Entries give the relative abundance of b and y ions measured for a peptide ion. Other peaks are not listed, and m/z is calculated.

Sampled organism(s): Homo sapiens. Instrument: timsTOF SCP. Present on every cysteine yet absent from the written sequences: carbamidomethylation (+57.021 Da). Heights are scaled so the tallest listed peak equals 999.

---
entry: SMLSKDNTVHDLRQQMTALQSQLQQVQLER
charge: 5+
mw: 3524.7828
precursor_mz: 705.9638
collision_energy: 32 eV
mz_values: [644.37,273.16,545.30,662.32,386.72,772.43,749.38,942.96,417.25,877.44,304.16,557.27,900.49,813.41,219.08,1228.56,1013.57,274.15,547.29]
intensity_values: [999,583,353,345,245,245,230,215,193,186,175,175,160,141,119,93,85,33,33]
annotation: ["y5","y4++","y4","b6","y6++","y6","b13++","b16++","y3","b15++","y2","b10++","y7","b14++","b2","b11","y8","b5++","b5"]

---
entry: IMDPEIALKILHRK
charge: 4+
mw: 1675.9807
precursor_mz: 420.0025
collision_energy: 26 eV
mz_values: [457.21,553.36,440.27,397.77,666.44,794.54,978.66]
intensity_values: [999,968,905,765,609,375,343]
annotation: ["b4","y4","y3","y6++","y5","y6","y8"]

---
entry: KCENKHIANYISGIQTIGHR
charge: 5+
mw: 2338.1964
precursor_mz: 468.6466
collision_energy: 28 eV
mz_values: [369.20,758.37,711.39,629.80,484.77,491.25,532.22,482.28,583.33,356.20,548.27,312.18,412.74,660.31,929.47,289.13,441.25]
intensity_values: [999,801,749,740,672,672,568,482,482,465,422,413,336,224,190,95,86]
annotation: ["y3","b13++","y6","b10++","y9++","b8++","b4","y4","y5","y6++","b9++","y2","y7++","b5","b16++","b2","y8++"]